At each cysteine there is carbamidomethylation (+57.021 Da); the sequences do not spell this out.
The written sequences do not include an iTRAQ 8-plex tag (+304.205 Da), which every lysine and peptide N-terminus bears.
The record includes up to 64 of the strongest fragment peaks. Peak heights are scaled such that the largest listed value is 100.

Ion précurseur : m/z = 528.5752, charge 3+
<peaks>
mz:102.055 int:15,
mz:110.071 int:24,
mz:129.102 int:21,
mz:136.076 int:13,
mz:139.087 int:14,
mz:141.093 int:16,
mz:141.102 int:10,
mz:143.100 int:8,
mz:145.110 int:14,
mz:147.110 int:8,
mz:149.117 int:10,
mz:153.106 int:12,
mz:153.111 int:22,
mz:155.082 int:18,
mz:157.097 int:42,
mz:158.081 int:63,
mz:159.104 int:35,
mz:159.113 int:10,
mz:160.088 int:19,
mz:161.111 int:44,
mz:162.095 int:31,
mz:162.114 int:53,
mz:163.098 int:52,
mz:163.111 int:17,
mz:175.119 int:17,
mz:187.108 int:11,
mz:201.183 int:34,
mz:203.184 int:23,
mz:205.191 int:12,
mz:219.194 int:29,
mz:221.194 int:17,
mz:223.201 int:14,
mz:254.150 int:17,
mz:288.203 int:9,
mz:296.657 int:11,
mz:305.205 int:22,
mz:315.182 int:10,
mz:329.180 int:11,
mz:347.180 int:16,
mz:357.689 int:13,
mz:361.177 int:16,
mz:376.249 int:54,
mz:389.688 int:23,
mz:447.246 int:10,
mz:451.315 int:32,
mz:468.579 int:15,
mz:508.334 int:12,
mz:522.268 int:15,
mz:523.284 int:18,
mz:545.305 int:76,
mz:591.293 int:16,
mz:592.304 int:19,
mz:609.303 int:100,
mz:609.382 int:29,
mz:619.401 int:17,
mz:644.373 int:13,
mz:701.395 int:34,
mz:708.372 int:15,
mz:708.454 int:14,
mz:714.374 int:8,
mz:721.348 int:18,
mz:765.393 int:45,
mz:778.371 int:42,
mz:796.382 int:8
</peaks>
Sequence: AM[+15.9949]S[+79.9663]EGVSSM[+15.9949]LR 0.99
Elemental formula: C53[13C]7H107N17[15N]O25PS2 | Calculated mass: 1582.7039 Da | Mass error: -0.1 ppm | Intensity explained: 34% | Bonds covered: 8 of 10 | Order taken from the database: S3-E4, S8-M9
Interpreted peaks:
mz,ion
102.055,E immonium
175.119,y1
288.203,y2
376.249,b1
522.268,y4
523.284,b2
545.305,y5-CH4SO
591.293,y5-H2O
592.304,b3-H3PO4
609.303,y5
644.373,y6-CH4SO
701.395,y7-CH4SO
708.372,y6
721.348,b4-H3PO4
765.393,y7
778.371,b5-H3PO4

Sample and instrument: Organism of origin: Phaeodactylum tricornutum. The sample: material: cells; fraction: fraction 1. The experiment used LTQ Orbitrap Velos as its mass spectrometer.